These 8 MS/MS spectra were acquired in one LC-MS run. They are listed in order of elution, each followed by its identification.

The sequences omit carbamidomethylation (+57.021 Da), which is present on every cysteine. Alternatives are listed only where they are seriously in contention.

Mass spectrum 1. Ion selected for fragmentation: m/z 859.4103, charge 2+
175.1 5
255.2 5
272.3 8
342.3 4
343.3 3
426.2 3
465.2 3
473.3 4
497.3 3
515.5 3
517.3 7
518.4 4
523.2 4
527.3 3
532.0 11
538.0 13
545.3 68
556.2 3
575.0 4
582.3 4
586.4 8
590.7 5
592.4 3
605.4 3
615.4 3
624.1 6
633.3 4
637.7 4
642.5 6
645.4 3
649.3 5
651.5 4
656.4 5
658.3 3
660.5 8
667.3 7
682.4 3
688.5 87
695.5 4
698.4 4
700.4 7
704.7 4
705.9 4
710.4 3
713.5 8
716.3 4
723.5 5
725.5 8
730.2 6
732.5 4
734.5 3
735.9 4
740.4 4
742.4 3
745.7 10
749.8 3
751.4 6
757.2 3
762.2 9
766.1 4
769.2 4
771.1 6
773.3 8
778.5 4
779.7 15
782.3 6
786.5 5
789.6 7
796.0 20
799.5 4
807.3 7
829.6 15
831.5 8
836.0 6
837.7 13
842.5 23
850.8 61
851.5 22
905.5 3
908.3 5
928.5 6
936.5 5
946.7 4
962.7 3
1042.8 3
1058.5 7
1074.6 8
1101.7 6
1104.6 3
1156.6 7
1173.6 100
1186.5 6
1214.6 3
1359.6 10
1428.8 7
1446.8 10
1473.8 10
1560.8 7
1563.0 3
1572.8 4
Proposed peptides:
  KVDTAEEREDWSPR, 99%
Backbone bonds with an ion: 11 of 13
Residues the ladder does not order: K1-V2, T4-A5
Fragment matches: y1 175.1; y2-NH3 255.2; y2 272.3; y3-NH3 342.3; b4-H2O 426.2; b5-H2O 497.3; b5 515.5; y4-H2O 527.3; y8 2+ 538.0; y4 545.3; y5 660.5; y11 2+ 688.5; y12 2+ 745.7; b7 773.3; y6 789.6; precursor-H2O 2+ 850.8; y7-NH3 928.5; b9 1058.5; y8 1074.6; b10-NH3 1156.6; b10 1173.6; y9-NH3 1186.5; b11 1359.6; b12-H2O 1428.8; b12 1446.8; y12-NH3 1473.8; y13-NH3 1572.8

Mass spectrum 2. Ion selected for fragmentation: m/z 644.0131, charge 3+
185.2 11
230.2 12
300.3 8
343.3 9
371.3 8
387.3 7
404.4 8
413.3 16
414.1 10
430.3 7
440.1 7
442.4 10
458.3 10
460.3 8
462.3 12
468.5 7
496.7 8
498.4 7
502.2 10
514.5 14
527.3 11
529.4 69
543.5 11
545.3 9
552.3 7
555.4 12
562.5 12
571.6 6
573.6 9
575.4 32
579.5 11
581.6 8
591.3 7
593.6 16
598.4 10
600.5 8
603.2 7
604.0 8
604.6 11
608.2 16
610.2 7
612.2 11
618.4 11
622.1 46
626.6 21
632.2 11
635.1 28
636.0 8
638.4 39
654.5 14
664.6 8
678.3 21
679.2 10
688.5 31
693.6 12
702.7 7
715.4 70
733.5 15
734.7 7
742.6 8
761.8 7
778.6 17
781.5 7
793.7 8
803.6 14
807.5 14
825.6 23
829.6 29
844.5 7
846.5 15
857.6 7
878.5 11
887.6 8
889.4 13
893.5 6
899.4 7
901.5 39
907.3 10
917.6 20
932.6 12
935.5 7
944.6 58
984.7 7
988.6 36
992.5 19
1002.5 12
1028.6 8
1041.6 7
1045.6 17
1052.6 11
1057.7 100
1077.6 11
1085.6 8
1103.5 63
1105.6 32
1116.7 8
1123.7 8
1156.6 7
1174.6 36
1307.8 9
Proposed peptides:
  RHDAVVEAGGLHIIGTER, 99%
Backbone bonds with an ion: 10 of 17
Residues the ladder does not order: H2-V5, V6-E7, G15-R18
Fragment matches: y3-H2O 387.3; y7 2+ 413.3; y4 462.3; b9 2+ 468.5; b10 2+ 496.7; y9 2+ 498.4; y11 2+ 562.5; y5 575.4; b5 579.5; b12 2+ 622.1; precursor-H2O 3+ 638.4; b6 or b13 2+ 678.3; y6 688.5; b7 807.5; y7 825.6; b8 or b17 2+ 878.5; y17 2+ 887.6; b9-H2O 917.6; b9 935.5; b10 992.5; y10 1052.6; b11 1105.6; y11 1123.7

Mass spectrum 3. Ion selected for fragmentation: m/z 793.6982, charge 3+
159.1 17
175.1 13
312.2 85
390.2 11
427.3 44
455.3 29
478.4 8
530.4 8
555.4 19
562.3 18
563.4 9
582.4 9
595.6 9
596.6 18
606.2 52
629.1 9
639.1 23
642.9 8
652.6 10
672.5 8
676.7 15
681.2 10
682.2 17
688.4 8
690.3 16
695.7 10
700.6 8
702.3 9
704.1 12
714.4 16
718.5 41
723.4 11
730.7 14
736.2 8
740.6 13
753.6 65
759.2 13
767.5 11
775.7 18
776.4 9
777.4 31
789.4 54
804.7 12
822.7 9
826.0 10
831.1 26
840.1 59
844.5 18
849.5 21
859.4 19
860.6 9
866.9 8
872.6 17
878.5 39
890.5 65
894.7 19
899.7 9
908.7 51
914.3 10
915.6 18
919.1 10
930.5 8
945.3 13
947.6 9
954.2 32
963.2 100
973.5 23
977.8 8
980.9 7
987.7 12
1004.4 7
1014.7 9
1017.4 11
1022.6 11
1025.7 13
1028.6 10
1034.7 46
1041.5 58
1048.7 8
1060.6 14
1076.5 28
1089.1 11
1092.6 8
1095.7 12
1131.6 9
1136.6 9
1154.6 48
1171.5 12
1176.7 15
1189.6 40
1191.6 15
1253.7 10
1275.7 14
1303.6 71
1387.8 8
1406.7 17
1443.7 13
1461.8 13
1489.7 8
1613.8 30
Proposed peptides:
  IGFHPEYESENWTAYKDHR, 99%
Backbone bonds with an ion: 15 of 18
Residues the ladder does not order: I1-F3, E6-Y7
Fragment matches: immonium W 159.1; y1 175.1; y2 312.2; y3 427.3; b4 455.3; b8-H2O 2+ 478.4; y4 555.4; b10 2+ 595.6; b11 2+ 652.6; y16 3+ 688.4; b17 3+ 690.3; y5-H2O 700.6; y11 2+ 704.1; y5 718.5; y6 789.4; b7 844.5; y7 890.5; y14 2+ 914.3; y15 2+ 963.2; b8 973.5; y16-H2O 2+ 1022.6; b17-H2O 2+ 1025.7; b17 2+ 1034.7; b9 1060.6; y8 1076.5; b10-H2O 1171.5; b10 1189.6; b11 1303.6; y11 1406.7; b12 1489.7

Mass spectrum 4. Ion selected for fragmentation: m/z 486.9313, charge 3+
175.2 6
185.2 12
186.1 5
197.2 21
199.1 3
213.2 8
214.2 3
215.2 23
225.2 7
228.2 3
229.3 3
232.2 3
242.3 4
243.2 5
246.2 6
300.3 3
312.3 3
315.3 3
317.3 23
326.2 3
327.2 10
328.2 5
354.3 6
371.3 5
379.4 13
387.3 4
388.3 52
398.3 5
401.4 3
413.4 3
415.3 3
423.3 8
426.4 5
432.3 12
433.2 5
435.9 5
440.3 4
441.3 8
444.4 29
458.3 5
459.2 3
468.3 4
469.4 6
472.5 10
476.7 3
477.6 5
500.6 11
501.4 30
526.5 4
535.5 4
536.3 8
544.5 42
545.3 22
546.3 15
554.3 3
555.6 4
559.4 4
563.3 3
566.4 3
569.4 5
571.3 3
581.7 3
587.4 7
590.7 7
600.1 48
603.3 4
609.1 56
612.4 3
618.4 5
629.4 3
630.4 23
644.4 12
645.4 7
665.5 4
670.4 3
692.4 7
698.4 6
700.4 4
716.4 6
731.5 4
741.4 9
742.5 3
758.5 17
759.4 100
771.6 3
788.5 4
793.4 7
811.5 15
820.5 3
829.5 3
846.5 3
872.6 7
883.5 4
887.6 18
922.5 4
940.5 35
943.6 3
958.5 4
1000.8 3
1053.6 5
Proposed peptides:
  EIESLKEELAAAR, 99%
Backbone bonds with an ion: 11 of 12
Residues the ladder does not order: E1-I2
Fragment matches: y1 175.2; a2 215.2; b2-H2O 225.2; b2 243.2; y2 246.2; y3-NH3 300.3; y3 317.3; b3-H2O 354.3; y4 388.3; b4-H2O 441.3; y8 2+ 444.4; y9 2+ 500.6; y5 501.4; y10 2+ 544.5; b5-H2O 554.3; y11-H2O 2+ 600.1; y11 2+ 609.1; y6 630.4; b6 700.4; y7-H2O 741.4; y7-H2O iso1 742.5; y7 759.4; b7-H2O 811.5; b7 829.5; y8 887.6; b8-H2O 940.5; b8 958.5

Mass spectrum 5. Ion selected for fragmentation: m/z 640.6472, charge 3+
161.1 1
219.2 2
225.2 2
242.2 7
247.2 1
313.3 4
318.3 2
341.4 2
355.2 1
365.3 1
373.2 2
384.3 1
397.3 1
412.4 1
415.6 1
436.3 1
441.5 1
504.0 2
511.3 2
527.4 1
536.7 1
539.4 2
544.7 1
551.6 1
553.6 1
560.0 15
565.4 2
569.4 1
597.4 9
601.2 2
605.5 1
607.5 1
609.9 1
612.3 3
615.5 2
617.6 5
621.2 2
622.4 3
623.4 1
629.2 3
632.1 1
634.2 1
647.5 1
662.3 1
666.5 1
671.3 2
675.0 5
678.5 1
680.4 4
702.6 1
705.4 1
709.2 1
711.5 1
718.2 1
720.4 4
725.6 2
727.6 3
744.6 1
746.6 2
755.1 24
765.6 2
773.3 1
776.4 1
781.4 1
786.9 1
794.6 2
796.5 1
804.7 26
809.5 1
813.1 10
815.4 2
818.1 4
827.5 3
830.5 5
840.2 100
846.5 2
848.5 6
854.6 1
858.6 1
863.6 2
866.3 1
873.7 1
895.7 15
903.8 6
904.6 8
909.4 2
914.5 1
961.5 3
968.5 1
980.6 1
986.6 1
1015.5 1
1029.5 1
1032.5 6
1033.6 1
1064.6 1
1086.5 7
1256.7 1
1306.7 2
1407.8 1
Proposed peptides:
  LQAVCDDFRAELETPR, 99%
Backbone bonds with an ion: 7 of 15
Residues the ladder does not order: F8-R16
Fragment matches: b2-NH3 225.2; b2 242.2; b3 313.3; y9 2+ 560.0; y5-H2O 597.4; y10 2+ 617.6; y11 2+ 675.0; y12 2+ 755.1; y13 2+ 804.7; y14 2+ 840.2; y15-NH3 2+ 895.7; y15 2+ 903.8

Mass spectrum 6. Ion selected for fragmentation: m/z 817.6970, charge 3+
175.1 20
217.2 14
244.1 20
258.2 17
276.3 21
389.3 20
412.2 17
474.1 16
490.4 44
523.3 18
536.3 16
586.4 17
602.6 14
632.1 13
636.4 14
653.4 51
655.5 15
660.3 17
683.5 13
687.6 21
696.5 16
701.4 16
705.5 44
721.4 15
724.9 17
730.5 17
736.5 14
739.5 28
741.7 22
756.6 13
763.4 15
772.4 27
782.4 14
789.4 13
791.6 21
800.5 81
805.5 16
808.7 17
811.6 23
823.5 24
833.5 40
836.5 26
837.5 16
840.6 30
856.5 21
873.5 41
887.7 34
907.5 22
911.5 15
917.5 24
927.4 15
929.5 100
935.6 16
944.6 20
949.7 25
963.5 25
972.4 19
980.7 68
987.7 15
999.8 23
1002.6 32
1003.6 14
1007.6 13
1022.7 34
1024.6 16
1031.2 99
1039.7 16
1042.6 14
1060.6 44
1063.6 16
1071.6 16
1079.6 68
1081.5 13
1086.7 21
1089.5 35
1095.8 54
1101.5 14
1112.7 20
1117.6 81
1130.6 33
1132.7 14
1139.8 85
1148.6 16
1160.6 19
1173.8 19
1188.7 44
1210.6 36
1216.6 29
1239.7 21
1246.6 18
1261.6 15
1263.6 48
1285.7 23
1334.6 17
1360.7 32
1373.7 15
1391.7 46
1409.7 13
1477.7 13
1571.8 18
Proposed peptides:
  SSSETWREQGDAGMEFYTIEK, 99%
Backbone bonds with an ion: 17 of 20
Residues the ladder does not order: R7-E8, E20-K21
Fragment matches: b2 175.1; b3-H2O 244.1; y2-H2O 258.2; y2 276.3; y3 389.3; y4 490.4; y5 653.4; b6-H2O 660.3; b13 2+ 696.5; y6 800.5; y15 2+ 887.7; y7-H2O 911.5; y7 929.5; b8 963.5; y16 2+ 980.7; y17 2+ 1031.2; y8 1060.6; b19-H2O 2+ 1079.6; y18 2+ 1095.8; y9 1117.6; b10 1148.6; y10 1188.7; b11 1263.6; y11-H2O 1285.7; b12 1334.6; y12 1360.7; b13-H2O 1373.7; b13 1391.7

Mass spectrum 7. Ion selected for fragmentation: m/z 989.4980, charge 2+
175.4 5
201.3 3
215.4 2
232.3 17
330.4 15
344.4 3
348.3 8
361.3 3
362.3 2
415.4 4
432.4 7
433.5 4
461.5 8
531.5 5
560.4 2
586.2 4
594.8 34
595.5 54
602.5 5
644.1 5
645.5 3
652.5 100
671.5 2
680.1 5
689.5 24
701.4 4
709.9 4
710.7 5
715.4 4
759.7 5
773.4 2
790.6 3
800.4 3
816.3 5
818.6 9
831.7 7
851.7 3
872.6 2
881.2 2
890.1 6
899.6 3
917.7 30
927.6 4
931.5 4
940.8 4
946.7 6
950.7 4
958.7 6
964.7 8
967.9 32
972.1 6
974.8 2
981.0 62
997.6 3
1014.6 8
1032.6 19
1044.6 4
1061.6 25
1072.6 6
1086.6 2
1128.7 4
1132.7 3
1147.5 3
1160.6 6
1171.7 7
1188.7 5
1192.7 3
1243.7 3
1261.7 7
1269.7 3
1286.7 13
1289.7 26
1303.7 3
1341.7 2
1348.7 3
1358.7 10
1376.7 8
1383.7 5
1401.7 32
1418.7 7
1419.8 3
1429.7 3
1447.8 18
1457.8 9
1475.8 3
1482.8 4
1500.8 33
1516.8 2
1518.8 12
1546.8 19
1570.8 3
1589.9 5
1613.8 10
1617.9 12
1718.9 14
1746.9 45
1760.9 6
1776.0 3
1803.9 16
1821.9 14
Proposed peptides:
  VTFIVDDRDVESAVAEGR, 99%
Backbone bonds with an ion: 16 of 17
Residues the ladder does not order: V1-T2
Fragment matches: b2 201.3; y2 232.3; b3-H2O 330.4; b3 348.3; y3 361.3; y4-NH3 415.4; y4 432.4; b4 461.5; y5 531.5; b5 560.4; y11 2+ 594.8; y6 602.5; y12 2+ 652.5; y7-H2O 671.5; y7 689.5; y13 2+ 709.9; b7 790.6; y8 818.6; y9-H2O 899.6; y9 917.7; b8 946.7; precursor-H2O 2+ 981.0; y10-H2O 1014.6; y10 1032.6; b9-NH3 1044.6; b9 1061.6; b10 1160.6; y11-NH3 1171.7; y11 1188.7; a11 1261.7; y12-NH3 1286.7; b11 1289.7; y12 1303.7; a12 1348.7; b12-H2O 1358.7; b12 1376.7; y13-NH3 1401.7; y13 1418.7; b13-H2O 1429.7; b13 1447.8; y14-NH3 1500.8; a14 1518.8; b14 1546.8; a15 1589.9; y15-NH3 1613.8; b15 1617.9; a16 1718.9; b16 1746.9; y16-NH3 1760.9; a17 1776.0; b17 1803.9

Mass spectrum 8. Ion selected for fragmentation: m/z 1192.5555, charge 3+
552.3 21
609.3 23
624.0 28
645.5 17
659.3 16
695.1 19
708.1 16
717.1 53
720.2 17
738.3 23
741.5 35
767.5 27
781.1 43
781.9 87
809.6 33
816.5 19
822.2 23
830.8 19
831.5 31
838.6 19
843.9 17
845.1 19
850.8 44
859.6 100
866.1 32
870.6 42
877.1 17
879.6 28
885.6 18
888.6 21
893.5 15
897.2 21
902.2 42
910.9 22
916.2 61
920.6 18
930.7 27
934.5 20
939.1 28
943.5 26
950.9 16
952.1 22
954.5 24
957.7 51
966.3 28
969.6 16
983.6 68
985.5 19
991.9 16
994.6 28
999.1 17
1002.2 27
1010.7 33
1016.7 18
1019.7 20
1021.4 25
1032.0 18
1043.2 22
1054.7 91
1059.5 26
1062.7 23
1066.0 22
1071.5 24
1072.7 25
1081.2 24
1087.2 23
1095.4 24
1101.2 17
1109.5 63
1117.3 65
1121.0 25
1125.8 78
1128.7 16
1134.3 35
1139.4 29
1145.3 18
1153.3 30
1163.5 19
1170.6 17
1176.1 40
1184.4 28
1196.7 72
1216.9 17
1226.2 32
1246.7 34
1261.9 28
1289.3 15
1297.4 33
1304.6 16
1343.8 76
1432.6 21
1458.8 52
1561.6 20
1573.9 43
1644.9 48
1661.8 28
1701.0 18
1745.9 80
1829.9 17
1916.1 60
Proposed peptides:
  VADEHGEAANDHADEVGITADDFAAALETVRPATP, 99%
Backbone bonds with an ion: 23 of 34
Residues the ladder does not order: V1-H5, A9-N10, T29-P35
Fragment matches: b5 552.3; b6 609.3; b12 2+ 624.0; b13 2+ 659.3; b14 2+ 717.1; b7 738.3; y7 741.5; b8 809.6; b16 2+ 830.8; b17 2+ 859.6; y8 870.6; b18 2+ 916.2; b19-H2O 2+ 957.7; y9 983.6; b10 994.6; b20 2+ 1002.2; y10 1054.7; b21 2+ 1059.5; y21 2+ 1072.7; b11 1109.5; b22 2+ 1117.3; y11 1125.8; y12 1196.7; b24 2+ 1226.2; b12 1246.7; b25 2+ 1261.9; b26 2+ 1297.4; y13 1343.8; b14 1432.6; y14 1458.8; b15 1561.6; y15 1573.9; y16 1644.9; y17 1745.9; y19 1916.1

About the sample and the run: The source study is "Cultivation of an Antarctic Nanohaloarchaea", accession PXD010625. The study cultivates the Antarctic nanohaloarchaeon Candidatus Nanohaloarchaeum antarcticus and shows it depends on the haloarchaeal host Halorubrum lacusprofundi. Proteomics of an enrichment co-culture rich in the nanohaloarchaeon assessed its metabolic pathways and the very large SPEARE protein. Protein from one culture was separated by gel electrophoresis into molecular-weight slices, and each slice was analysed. Conditions of this sample: run type: fraction series; organism: Candidatus Nanohaloarchaeum antarcticus with Halorubrum lacusprofundi (enrichment co-culture); material: cells (whole cell protein extract); extract: SDS-PAGE gel slice, in-gel trypsin digest; fraction: gel slice 95-175 kDa. The peptides result from digestion with trypsin. Instrument of acquisition: Orbitrap Fusion Lumos. Expect fragment mass errors of up to 0.5 m/z.